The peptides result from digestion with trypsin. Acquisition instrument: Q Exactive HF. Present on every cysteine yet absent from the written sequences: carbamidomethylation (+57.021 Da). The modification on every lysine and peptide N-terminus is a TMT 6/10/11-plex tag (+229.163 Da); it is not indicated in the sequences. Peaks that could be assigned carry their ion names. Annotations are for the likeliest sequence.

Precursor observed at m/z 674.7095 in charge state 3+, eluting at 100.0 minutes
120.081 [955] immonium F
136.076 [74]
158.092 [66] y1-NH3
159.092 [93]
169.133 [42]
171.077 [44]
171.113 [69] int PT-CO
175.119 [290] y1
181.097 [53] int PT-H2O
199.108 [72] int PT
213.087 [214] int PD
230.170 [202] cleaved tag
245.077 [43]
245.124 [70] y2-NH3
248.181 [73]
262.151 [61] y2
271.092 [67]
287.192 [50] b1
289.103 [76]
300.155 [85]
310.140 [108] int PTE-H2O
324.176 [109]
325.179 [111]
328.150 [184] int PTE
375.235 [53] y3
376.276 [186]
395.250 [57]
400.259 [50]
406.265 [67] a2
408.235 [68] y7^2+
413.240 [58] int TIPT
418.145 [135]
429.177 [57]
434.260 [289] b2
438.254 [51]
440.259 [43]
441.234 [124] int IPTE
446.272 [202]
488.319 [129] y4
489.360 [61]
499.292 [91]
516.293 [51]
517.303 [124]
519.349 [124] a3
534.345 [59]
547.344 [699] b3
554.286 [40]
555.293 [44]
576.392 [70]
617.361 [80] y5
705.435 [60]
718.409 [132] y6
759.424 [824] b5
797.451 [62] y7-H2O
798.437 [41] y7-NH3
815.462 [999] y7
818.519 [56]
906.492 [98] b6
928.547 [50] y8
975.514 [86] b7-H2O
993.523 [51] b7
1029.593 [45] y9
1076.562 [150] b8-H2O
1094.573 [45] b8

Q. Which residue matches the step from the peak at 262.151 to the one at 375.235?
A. The separation is 113.084, consistent with leucine or isoleucine (L/I) at residue mass 113.084.

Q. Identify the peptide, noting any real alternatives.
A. GFLPDFSTIPTEILSR
Conf.: high, 99%

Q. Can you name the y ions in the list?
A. y1, y2, y3, y4, y5, y6, y7, y8 and y9.

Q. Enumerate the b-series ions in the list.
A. b1, b2, b3, b5, b6, b7 and b8.

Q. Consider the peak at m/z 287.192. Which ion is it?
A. m/z 287.192 corresponds to b1, i.e. the first residue (G), charge 1+.